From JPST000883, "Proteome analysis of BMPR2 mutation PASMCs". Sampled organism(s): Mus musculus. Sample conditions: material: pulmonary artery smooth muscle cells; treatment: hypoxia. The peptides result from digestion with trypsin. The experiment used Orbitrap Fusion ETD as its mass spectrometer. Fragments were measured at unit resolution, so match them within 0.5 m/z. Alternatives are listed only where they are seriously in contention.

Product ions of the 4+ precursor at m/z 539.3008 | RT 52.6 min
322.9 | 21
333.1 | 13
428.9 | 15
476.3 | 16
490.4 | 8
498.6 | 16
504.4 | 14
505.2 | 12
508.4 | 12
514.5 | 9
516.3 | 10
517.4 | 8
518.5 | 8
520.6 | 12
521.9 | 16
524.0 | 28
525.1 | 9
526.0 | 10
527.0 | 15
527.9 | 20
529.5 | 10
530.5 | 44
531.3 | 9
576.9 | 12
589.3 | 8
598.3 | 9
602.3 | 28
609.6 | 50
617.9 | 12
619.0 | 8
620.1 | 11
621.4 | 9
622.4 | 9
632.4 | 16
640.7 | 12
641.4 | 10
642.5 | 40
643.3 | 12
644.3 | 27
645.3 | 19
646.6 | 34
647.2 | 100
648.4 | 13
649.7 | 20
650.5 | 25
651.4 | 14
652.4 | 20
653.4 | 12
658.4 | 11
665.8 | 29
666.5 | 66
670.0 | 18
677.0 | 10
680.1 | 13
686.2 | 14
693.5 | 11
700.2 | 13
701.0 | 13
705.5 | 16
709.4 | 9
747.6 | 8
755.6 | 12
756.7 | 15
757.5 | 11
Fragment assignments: 333.1 [y(2)], 621.4 [y(11)++], 642.5 [b(6)], 643.3 [b(6) iso1], 644.3 [y(5)], 670.0 [b(13)++], 705.5 [b(14)++]
Sequence: VVDSLQLTGTKPVATPVDWK
P(correct): 0.99
Other possibilities: none
Modified residues: none
Chemical formula: C98H160N24O30
Monoisotopic mass: 2153.1732 Da
Intensity explained: 12%
Protein: Peroxiredoxin-6 (Prdx6, O08709)
Protein positions: 163-182
Protein's organism: Mus musculus